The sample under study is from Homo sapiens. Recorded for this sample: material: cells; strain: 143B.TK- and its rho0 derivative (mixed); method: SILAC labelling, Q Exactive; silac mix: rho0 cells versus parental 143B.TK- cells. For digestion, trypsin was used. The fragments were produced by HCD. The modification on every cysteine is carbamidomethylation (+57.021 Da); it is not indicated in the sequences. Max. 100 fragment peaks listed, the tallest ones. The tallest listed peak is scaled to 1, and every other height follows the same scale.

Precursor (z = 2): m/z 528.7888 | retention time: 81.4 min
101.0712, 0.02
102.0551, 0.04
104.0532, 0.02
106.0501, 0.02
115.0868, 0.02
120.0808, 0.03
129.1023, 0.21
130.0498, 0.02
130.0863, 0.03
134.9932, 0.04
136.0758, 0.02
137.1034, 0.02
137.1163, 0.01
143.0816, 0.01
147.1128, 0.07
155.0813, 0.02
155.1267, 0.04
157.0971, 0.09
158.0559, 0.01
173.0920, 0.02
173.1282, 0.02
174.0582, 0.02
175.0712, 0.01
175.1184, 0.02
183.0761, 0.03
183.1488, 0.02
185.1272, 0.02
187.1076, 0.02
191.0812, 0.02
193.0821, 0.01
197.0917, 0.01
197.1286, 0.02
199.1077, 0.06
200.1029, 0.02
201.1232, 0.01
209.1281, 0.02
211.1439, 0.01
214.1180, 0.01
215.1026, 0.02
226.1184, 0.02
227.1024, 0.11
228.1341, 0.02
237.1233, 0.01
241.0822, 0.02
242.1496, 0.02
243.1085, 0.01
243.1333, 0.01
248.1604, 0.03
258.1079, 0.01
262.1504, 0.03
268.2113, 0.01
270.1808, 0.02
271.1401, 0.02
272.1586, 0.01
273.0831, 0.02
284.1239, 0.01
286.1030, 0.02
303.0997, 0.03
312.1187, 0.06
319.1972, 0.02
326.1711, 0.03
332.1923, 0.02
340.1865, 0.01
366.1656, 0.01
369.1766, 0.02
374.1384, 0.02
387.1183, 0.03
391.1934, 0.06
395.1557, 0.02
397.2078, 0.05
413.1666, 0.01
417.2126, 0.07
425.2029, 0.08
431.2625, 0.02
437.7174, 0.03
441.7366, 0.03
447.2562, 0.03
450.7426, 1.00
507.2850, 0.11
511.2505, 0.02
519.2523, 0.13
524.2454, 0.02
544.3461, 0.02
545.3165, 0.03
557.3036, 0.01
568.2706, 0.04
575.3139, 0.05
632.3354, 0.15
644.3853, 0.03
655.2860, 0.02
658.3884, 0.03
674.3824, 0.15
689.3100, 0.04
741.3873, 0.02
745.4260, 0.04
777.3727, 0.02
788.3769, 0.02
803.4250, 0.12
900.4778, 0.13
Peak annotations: 147.1128 is y1 +K, 248.1604 is y2 +T, 319.1972 is y3 +A, 447.2562 is y4 +Q, 575.3139 is y5 +Q, 674.3824 is y6 +V, 803.4250 is y7 +E, 900.4778 is y8 +P, 450.7426 is y8(2+), 157.0971 is b1 +[+43.0058]-L, 130.0863 is y1-17, 557.3036 is y5-18, 441.7366 is y8-18(2+), 129.1023 is a1, 155.0813 is int. AT-18, 173.0920 is int. AT, 199.1077 is int. PE-28, 200.1029 is int. QA, 227.1024 is int. PE, 228.1341 is int. VQ, 326.1711 is int. PEV, 101.0712 is immonium Q, 102.0551 is immonium E
Candidate sequences:
- [+43.0058]-LPEVQQATK 99%
Molecular formula: C45H77N13O16; Monoisotopic mass: 1055.5611 Da; Intensity explained: 53%; Backbone bonds with an ion: 8 of 8; Precursor neutral mass: 1055.563 Da